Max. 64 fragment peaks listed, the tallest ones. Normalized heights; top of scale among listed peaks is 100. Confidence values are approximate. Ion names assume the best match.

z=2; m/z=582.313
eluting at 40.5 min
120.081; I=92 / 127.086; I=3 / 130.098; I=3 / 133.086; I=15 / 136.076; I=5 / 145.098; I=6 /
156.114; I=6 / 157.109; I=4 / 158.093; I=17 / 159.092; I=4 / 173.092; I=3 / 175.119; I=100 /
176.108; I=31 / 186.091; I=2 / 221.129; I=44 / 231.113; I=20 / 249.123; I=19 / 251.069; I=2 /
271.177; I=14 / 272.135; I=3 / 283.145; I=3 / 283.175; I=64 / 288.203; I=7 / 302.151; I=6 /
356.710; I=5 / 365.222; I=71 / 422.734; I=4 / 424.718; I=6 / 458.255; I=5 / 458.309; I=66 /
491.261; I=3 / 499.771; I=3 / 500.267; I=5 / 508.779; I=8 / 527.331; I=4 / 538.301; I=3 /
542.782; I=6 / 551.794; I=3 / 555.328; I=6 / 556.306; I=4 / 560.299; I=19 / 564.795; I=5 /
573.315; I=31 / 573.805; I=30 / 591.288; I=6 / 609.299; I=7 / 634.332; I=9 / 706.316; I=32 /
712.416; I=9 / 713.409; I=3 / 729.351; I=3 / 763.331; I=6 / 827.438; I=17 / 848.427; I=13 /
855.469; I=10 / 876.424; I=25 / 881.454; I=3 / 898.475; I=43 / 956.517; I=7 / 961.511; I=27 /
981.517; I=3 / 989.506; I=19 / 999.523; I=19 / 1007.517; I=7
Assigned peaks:
175.119  y1
288.203  y2
458.309  y4
365.222  y6^2
422.734  y7^2
458.255  y8^2
508.779  y9^2
249.123  b2
591.288  b5
706.316  b6
763.331  b7
876.424  b8
989.506  b9
157.109  y1-H2O
158.093  y1-NH3
271.177  y2-NH3
555.328  y5-H2O
556.306  y5-NH3
712.416  y6-NH3
356.710  y6-NH3^2
827.438  y7-NH3
898.475  y8-NH3
999.523  y9-NH3
499.771  y9-H2O^2
500.267  y9-NH3^2
231.113  b2-H2O
302.151  b3-H2O
221.129  a2
848.427  a8
961.511  a9
573.805  precursor-NH3^2
145.098  int(TA-CO)
173.092  int(TA)
272.135  int(DR)
120.081  imm(F)
Candidates, best first:
1. FTADRDGLLR - almost certain, 99%
Monoisotopic mass: 1162.6095 Da
Matched intensity: 74%
Cleavages seen: 9 of 9
Source protein: Aconitate hydratase A (acnA, A0A918UQ99)
Order not fixed by the main ion series: none

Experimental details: The proteins had been digested by trypsin.